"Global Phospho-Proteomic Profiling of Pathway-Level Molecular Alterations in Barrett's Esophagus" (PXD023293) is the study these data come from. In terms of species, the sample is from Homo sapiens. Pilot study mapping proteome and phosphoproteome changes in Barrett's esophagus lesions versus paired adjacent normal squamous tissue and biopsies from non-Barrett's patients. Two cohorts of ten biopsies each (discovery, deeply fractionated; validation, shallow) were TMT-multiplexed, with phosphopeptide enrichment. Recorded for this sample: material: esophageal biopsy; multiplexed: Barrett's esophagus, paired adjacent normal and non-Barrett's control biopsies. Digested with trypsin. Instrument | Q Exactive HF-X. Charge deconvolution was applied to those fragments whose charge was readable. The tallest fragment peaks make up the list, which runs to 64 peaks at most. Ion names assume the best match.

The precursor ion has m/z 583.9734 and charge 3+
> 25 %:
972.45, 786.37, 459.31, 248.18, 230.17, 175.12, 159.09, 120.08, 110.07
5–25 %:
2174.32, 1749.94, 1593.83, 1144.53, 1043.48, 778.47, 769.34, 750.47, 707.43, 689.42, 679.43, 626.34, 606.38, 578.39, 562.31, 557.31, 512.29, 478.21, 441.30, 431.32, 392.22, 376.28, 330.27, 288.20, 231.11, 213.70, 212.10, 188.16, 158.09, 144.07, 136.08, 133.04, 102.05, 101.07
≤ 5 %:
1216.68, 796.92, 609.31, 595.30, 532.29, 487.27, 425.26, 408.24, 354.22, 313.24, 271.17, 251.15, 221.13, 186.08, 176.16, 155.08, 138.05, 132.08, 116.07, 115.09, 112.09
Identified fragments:
230.17 intact tag
159.09 imm W
786.37 y6
120.08 imm F
459.31 b2
110.07 imm H
175.12 y1
972.45 y7
626.34 y5
606.38 b3
441.30 b2-H2O
778.47 b5
1043.48 y8
707.43 b4
689.42 b4-H2O
512.29 y4
750.47 a5
330.27 a1
133.04 imm C(cam)
288.20 y2
578.39 a3
769.34 y6-NH3
158.09 y1-NH3
478.21 y7-NH3++
1144.53 y9
679.43 a4
431.32 a2
609.31 y5-NH3
408.24 y3-NH3
354.22 b4++
251.15 internal HL
112.09 imm R-NH3
425.26 y3
Candidate: K[+229.1629]TFTAWC[+57.0215]NSHLR (probable, 95%) or [+229.1629]-KTFTAWC[+57.0215]NSHLR (unlikely, 5%)
Localization is not certain.
Chemical formula: C75[13C]4H121N22[15N]O20S
Share of listed intensity explained: 68%
Bond coverage: 10 of 11
Stretches of unproven order: K1-T2